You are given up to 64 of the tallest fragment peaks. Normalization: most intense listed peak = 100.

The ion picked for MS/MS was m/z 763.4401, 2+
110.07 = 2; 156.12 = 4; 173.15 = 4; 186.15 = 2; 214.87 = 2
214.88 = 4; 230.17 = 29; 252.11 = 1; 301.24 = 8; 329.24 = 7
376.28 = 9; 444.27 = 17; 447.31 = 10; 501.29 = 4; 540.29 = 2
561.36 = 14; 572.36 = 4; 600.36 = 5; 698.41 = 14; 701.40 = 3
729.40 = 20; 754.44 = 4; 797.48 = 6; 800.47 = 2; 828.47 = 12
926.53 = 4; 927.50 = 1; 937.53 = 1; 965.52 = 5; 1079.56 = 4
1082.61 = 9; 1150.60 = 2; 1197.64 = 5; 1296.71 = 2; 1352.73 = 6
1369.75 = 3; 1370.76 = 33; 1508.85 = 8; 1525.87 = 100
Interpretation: [+229.1629]-VDGVEVHNAK[+229.1629] - high
Elemental formula: C61[13C]8H114N16[15N]2O20
Monoisotopic mass: 1524.8666 Da
Share of listed intensity explained: 81%
Bonds covered: 9 of 9
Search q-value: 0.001
Order not fixed by the main ion series: none
Labelled peaks: Imm-H (110.07) | intact tag (230.17) | internal HN (252.11) | a1 (301.24) | b1 (329.24) | y1 (376.28) | b2 (444.27) | y2 (447.31) | b3 (501.29) | b8²⁺ (540.29) | y3 (561.36) | a4 (572.36) | b4 (600.36) | y4 (698.41) | a5 (701.40) | b5 (729.40) | precursor-H2O²⁺ (754.44) | y5 (797.48) | a6 (800.47) | b6 (828.47) | y6 (926.53) | a7 (937.53) | b7 (965.52) | b8 (1079.56) | y8 (1082.61) | b9 (1150.60) | y9 (1197.64) | precursor (1525.87)

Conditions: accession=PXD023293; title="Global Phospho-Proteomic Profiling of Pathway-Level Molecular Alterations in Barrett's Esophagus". organism=Homo sapiens. Recorded for this sample: material: esophageal biopsy; multiplexed: Barrett's esophagus, paired adjacent normal and non-Barrett's control biopsies. Protease used: trypsin. The experiment used Q Exactive HF-X as its mass spectrometer. Multiply charged fragments may be listed at their singly charged m/z, since the data were charge-deconvoluted.